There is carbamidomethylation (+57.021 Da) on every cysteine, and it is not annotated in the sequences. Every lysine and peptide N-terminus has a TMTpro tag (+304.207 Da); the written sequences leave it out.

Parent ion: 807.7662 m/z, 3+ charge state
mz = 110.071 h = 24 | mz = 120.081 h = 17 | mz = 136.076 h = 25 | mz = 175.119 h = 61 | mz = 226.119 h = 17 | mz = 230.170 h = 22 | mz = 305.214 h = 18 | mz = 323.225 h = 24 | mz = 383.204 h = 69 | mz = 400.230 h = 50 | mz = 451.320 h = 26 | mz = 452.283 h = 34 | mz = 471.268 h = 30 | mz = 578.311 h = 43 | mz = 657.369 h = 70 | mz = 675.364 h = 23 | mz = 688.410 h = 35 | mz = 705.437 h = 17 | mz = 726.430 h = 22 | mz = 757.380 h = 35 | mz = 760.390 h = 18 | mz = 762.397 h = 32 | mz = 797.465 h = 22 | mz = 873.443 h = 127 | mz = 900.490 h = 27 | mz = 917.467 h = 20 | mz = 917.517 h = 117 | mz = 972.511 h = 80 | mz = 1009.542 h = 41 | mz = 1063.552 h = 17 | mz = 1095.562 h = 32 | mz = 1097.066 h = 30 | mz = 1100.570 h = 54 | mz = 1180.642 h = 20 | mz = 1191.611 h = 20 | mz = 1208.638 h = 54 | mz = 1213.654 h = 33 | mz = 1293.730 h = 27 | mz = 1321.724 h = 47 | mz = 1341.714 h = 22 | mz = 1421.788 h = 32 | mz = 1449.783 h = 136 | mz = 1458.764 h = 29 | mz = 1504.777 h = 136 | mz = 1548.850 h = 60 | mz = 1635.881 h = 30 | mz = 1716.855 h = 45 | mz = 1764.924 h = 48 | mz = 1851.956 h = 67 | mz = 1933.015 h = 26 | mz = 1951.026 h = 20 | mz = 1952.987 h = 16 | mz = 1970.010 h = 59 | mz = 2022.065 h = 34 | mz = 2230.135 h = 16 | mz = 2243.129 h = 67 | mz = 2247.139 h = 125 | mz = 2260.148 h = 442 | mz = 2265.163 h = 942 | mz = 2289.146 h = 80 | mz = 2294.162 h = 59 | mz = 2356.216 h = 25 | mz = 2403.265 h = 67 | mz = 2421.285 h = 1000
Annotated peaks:
- 120.08: Imm-F
- 136.08: Imm-Y
- 175.12: y1
- 226.12: internal APG
- 305.21: intact tag
- 383.20: y4-NH3
- 400.23: y4
- 452.28: b1
- 471.27: y5
- 657.37: y7
- 688.41: b3-NH3
- 705.44: b3
- 873.44: y9
- 900.49: b5-NH3
- 917.52: b5
- 972.51: y10
- 1063.55: b6-NH3
- 1100.57: y11
- 1180.64: a7
- 1191.61: b7-NH3
- 1208.64: b7
- 1213.65: y12
- 1293.73: a8
- 1321.72: b8
- 1341.71: y13
- 1421.79: a9
- 1449.78: b9
- 1504.78: y14
- 1548.85: b10
- 1635.88: b11
- 1716.86: y16
- 1764.92: b12
- 1851.96: b13
- 1933.02: b14-H2O
- 1951.03: b14
- 1952.99: y18-NH3
- 1970.01: y18
- 2022.07: b15
- 2230.14: b18-NH3
- 2421.29: prec
Best hit: FPRPDYQLQVSESVAPGAR (confident, 99%)
Modified residues: only the fixed ones
Molecular formula: C102[13C]7H170N28[15N]2O32
Theoretical neutral mass: 2420.2773 Da
Precursor mass error: -0.2 ppm
Explained intensity: 56%
Backbone bonds with an ion: 14 of 18
Source protein: Cadherin-related neuronal receptor c2 (Pcdhac2, Q767H7)
Residues: 147-165
Organism: Rattus norvegicus
Measured neutral mass: 2420.277 Da

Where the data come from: Sample organism: Rattus norvegicus. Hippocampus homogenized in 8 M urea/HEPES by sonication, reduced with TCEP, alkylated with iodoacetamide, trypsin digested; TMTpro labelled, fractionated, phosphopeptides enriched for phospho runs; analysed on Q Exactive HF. The proteins underwent trypsin digestion. Instrument used: Q Exactive HF.